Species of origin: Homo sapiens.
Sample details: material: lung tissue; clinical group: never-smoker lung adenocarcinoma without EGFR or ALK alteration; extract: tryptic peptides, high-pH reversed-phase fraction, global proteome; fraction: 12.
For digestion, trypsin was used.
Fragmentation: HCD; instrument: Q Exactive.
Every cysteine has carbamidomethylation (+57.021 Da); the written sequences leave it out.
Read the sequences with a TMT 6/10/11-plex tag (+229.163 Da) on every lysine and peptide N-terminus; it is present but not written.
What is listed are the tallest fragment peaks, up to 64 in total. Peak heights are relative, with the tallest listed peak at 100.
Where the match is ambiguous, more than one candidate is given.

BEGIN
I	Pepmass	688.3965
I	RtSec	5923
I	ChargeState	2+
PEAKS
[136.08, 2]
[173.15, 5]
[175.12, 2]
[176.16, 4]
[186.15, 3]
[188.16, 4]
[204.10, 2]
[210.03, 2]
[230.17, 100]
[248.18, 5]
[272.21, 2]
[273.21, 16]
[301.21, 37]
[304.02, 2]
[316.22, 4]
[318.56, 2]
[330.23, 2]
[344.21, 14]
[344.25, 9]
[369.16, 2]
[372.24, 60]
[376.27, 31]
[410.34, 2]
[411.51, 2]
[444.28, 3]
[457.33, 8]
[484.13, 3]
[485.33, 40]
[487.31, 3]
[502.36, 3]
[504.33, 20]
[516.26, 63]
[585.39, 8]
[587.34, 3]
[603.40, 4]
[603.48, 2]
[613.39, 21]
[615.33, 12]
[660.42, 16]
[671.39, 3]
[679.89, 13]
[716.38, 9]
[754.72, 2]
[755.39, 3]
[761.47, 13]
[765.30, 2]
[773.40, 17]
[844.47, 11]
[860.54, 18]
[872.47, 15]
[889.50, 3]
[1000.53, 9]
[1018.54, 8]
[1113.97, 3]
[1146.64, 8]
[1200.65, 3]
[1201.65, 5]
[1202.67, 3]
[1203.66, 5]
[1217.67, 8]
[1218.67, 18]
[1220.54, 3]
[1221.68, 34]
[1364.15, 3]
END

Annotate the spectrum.
230.17: intact tag
316.22: a1
344.21: b1
376.27: y1
487.31: y2-NH3
504.33: y2
516.26: b3
585.39: y3-H2O
587.34: a4
603.40: y3
615.33: b4
660.42: y4
679.89: p-NH3++
716.38: b5
755.39: b6-H2O
761.47: y5
773.40: b6
844.47: a7
860.54: y6
872.47: b7
1000.53: b8

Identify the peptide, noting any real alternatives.
NGDVTGVQK (confidence 0.90)

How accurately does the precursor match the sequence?
The calculated m/z is 688.4009, so the error is -6.4 ppm.

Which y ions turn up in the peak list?
y1, y2, y3, y4, y5 and y6.

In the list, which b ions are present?
b1, b3, b4, b5, b6, b7 and b8.

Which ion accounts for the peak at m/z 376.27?
The signal at m/z 376.27 corresponds to y1, namely the last residue (K), charge 1+.